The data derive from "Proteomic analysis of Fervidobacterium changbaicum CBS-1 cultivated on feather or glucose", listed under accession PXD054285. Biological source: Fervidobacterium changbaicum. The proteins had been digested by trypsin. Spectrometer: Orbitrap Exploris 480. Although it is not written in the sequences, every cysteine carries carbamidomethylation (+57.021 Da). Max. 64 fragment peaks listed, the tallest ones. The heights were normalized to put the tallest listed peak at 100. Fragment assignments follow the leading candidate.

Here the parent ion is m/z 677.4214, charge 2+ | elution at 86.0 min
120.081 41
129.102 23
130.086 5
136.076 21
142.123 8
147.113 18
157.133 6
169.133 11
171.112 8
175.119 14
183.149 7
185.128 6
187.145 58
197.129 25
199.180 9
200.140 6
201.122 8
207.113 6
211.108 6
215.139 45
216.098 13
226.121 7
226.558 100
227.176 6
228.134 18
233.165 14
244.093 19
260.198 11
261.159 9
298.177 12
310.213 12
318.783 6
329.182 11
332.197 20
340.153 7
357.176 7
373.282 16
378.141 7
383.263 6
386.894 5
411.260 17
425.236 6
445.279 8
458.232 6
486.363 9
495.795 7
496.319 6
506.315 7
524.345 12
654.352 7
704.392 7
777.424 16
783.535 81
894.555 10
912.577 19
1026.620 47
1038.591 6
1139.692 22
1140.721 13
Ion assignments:
y1	147.113
y2	260.198
y3	373.282
y4	486.363
y7	783.535
y8	912.577
y9	1026.620
b2	215.139
y1-H2O	129.102
y1-NH3	130.086
y7-H2O²⁺	383.263
b2-H2O	197.129
b3-H2O	310.213
b4-NH3	425.236
a2	187.145
int II-CO	199.180
int IN-CO	200.140
int SI	201.122
int NE-CO	216.098
int II	227.176
int IN	228.134
int NE	244.093
int PSI	298.177
int TIN	329.182
int INE	357.176
int PSII	411.260
int PSIIL	524.345
Top candidate: LTINEPSIILLK
Est. probability: 99%
Other contenders: -
Modifications: none
Theoretical neutral mass: 1352.8279 Da
Mass error: +0.3 ppm
Share of listed intensity explained: 55%
Cleavages seen: 8 of 11
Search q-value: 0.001
Protein match: Uncharacterized protein (CBS1_10205, A0ABX5QUC8)
Location: 122-133
Measured neutral mass: 1352.828 Da
Stretches of unproven order: L1-T2, P6-I8